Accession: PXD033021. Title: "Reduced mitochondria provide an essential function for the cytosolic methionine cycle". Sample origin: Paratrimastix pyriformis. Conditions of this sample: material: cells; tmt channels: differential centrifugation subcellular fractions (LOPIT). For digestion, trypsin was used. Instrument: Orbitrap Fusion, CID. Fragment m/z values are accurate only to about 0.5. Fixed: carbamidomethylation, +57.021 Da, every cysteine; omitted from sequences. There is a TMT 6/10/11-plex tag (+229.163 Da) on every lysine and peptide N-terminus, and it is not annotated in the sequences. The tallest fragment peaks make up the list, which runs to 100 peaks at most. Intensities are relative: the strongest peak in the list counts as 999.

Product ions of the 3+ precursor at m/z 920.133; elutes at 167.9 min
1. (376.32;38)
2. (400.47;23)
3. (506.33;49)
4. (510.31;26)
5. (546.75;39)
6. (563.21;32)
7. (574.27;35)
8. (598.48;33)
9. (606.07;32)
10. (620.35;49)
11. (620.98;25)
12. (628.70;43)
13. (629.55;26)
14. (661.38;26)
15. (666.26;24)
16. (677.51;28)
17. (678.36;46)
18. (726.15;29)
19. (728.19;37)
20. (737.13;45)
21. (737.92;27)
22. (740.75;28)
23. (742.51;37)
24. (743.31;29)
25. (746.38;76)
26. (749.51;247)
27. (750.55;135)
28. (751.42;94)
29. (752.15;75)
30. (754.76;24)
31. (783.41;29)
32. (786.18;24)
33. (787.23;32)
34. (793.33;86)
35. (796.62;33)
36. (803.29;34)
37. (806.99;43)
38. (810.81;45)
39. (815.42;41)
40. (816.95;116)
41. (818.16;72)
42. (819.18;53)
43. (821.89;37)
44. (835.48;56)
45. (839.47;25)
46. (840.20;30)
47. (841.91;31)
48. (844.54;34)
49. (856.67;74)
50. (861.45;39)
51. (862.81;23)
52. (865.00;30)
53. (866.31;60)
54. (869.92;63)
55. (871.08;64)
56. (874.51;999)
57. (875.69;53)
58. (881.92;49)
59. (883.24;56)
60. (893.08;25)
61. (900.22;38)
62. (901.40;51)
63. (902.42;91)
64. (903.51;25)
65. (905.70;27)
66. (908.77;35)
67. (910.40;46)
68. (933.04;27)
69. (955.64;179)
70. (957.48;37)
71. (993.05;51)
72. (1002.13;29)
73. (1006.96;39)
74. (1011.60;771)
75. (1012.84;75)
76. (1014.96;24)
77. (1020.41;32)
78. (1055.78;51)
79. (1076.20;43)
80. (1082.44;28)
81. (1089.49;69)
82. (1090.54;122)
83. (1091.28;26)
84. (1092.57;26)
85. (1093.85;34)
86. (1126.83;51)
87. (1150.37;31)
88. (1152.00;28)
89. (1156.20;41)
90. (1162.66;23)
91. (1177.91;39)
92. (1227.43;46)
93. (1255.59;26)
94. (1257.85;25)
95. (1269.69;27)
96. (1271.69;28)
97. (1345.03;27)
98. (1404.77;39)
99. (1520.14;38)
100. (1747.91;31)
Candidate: IGIDDLVHFDFMDPPAPETLMR
Probability: 0.99
Modified residues: only the fixed ones | Monoisotopic mass: 2757.3709 Da | Matched intensity: 42% | Source protein: RNA helicase (PAPYR_278, A0ABQ8UVB4) | Species: Paratrimastix pyriformis | Order not shown by the fragments: I1-G2, D4-L6, F9-D10, F11-M12, P14-A16, P17-R22
Fragment matches:
| m/z | ion |
|---|---|
| 874.51 | b13 2+ |
| 1011.60 | y9 |
| 749.51 | y19 3+ |
| 955.64 | b7 |
| 816.95 | b12 2+ |
| 902.42 | y15 2+ |
| 746.38 | y6 |
| 856.67 | b6 |
| 1404.77 | y12 |
| 1747.91 | b13 |
| 1092.57 | b8 |
| 400.47 | b2 |